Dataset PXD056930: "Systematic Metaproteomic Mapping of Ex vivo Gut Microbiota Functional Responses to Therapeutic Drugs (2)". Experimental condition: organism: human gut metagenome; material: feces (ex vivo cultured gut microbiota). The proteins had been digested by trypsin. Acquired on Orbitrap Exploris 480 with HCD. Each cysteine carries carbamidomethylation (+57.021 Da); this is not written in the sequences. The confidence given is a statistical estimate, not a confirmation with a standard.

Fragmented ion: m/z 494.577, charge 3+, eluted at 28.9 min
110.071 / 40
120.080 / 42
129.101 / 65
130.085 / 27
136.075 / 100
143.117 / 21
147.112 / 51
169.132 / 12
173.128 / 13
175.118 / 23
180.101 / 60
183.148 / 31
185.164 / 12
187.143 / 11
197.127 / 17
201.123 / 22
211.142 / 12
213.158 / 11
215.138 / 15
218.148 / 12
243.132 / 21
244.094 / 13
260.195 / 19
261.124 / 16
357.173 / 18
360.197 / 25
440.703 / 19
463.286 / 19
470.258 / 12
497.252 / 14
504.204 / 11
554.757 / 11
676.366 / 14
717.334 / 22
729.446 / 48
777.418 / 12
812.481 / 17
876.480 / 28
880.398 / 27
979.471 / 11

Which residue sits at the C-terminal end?
Arginine, symbol R.

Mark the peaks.
175.12 = y1 | 360.20 = y4 | 497.25 = y5 | 717.33 = y7 | 880.40 = y8 | 440.70 = y8(2+) | 979.47 = y9 | 554.76 = y10(2+) | 261.12 = b2 | 110.07 = Imm-H | 136.08 = Imm-Y

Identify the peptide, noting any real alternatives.
YPLEVYGYHGAGR - very strong, 99%

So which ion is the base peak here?
At m/z 136.075: Imm-Y, corresponding to the immonium ion of tyrosine.

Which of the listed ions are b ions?
b2.

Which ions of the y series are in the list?
y1, y4, y5, y7, y8, y9 and y10.

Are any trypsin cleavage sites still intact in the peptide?
Zero.